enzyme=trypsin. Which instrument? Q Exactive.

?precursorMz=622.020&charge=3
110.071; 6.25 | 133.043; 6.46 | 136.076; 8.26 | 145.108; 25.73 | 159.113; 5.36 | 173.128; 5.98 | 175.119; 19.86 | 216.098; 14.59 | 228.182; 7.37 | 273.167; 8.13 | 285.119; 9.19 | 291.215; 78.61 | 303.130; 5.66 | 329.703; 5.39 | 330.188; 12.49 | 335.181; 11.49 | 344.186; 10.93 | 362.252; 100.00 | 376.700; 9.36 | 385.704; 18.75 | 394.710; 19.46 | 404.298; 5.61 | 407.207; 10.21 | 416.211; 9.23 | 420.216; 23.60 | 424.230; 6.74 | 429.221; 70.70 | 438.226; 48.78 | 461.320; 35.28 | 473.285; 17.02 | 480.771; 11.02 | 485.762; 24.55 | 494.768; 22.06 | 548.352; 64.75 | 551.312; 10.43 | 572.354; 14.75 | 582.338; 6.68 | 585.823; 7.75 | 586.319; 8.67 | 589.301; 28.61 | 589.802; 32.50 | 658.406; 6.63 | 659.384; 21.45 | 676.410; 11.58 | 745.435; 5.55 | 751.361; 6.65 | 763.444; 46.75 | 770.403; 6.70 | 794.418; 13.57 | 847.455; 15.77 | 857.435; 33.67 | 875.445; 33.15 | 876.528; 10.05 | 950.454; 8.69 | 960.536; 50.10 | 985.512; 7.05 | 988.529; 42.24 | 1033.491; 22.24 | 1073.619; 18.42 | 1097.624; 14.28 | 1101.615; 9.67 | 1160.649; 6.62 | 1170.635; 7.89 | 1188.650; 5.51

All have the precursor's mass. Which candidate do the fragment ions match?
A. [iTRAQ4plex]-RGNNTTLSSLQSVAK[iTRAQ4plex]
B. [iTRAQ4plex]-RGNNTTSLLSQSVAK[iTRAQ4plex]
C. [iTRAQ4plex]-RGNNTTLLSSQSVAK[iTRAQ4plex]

B, i.e. [iTRAQ4plex]-RGNNTTSLLSQSVAK[iTRAQ4plex]. Series b and y, matched ions: 12 for A, 17 for B and 12 for C.

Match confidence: 99%
What each peak is:
291.215 y1
362.252 y2
461.320 y3
548.352 y4
676.410 y5
763.444 y6
876.528 y7
586.319 b4
344.186 b5^2
394.710 b6^2
875.445 b7
438.226 b7^2
988.529 b8
494.768 b8^2
1101.615 b9
551.312 b9^2
1188.650 b10
658.406 y5-H2O
659.384 y5-NH3
329.703 y5-H2O^2
745.435 y6-H2O
335.181 b5-H2O^2
770.403 b6-H2O
385.704 b6-H2O^2
857.435 b7-H2O
429.221 b7-H2O^2
485.762 b8-H2O^2
1170.635 b10-H2O
585.823 b10-H2O^2
847.455 a7
960.536 a8
1073.619 a9
1160.649 a10
216.098 int NT
285.119 int SQS-H2O
303.130 int SQS
416.211 int LSQS
145.108 intact tag